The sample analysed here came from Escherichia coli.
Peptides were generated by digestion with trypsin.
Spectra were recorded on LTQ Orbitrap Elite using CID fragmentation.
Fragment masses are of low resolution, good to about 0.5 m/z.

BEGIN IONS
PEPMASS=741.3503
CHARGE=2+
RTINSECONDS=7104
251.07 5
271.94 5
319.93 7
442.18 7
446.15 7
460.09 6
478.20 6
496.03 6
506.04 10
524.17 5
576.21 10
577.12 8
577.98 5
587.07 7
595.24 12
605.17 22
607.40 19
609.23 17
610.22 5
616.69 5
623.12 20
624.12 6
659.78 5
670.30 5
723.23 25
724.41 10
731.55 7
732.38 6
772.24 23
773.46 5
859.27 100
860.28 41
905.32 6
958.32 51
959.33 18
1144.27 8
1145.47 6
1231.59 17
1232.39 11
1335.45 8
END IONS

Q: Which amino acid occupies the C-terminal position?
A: K = lysine.

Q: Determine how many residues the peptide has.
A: 12 amino acid residues.

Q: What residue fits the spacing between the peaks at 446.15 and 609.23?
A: The match is tyrosine (Y): gap 163.08, residue mass 163.06.

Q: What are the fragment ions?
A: 251.07 b2, 319.93 b3-H2O, 446.15 y4, 496.03 a4, 506.04 b4-H2O, 524.17 b4, 595.24 a5, 605.17 b5-H2O, 607.40 y10-H2O^2, 609.23 y5, 610.22 y5 13C, 616.69 y10^2, 623.12 b5, 624.12 b5 13C, 659.78 y11^2, 772.24 y6, 859.27 y7, 860.28 y7 13C, 958.32 y8, 959.33 y8 13C, 1231.59 y10, 1335.45 b11

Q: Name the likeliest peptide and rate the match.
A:
1) YSSWVSYYEGIK (prob. 0.90)

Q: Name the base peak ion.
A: mz=859.27; ion=y7; description=the last 7 residues (SYYEGIK), charge 1+